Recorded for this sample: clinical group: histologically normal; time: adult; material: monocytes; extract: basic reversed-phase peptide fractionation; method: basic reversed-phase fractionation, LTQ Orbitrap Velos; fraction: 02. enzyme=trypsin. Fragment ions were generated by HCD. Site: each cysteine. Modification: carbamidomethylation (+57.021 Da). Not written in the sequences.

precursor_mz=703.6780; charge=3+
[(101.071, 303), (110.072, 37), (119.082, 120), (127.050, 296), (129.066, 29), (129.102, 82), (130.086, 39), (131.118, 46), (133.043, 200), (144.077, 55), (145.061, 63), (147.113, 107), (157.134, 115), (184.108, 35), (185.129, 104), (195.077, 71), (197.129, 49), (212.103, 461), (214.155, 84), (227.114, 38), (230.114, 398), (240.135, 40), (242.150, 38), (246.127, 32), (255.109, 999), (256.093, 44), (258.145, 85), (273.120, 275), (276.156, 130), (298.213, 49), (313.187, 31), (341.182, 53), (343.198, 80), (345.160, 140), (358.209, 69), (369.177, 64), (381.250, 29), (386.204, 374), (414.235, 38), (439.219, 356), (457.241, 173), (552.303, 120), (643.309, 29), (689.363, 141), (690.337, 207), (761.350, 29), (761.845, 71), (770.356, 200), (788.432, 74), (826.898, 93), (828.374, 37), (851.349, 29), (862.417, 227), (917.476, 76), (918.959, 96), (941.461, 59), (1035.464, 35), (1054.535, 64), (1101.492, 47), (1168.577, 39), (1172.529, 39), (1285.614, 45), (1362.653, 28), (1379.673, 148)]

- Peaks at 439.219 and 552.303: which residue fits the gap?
  Gap of 113.084 observed, consistent with residue mass 113.084 for leucine or isoleucine (L/I).

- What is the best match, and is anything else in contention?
  (+43.01)-TQIAICPNNHEVHIYEK
Confidence in the match: confident

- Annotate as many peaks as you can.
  {"147.113": "y1", "276.156": "y2", "439.219": "y3", "552.303": "y4", "689.363": "y5", "788.432": "y6", "917.476": "y7", "1054.535": "y8", "1168.577": "y9", "1379.673": "y11", "690.337": "y11²⁺", "770.356": "y12²⁺", "826.898": "y13²⁺", "862.417": "y14²⁺", "918.959": "y15²⁺", "145.061": "b1", "273.120": "b2", "386.204": "b3", "457.241": "b4", "941.461": "b8", "129.102": "y1-H2O", "130.086": "y1-NH3", "258.145": "y2-H2O", "1362.653": "y11-NH3", "761.350": "y12-H2O²⁺", "761.845": "y12-NH3²⁺", "255.109": "b2-H2O", "256.093": "b2-NH3", "369.177": "b3-NH3", "358.209": "a3", "157.134": "internal-IA-CO", "184.108": "internal-PN-CO", "185.129": "internal-IA", "212.103": "internal-PN", "214.155": "internal-QI-CO", "242.150": "internal-QI", "298.213": "internal-IAI", "313.187": "internal-QIA", "345.160": "internal-AIC", "101.071": "imm Q", "110.072": "imm H", "133.043": "imm C(cam)"}

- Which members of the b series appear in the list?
  b1, b2, b3, b4 and b8.

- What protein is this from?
  Actin-related protein 2/3 complex subunit 1B (ARPC1B, O15143), residues 21 to 37.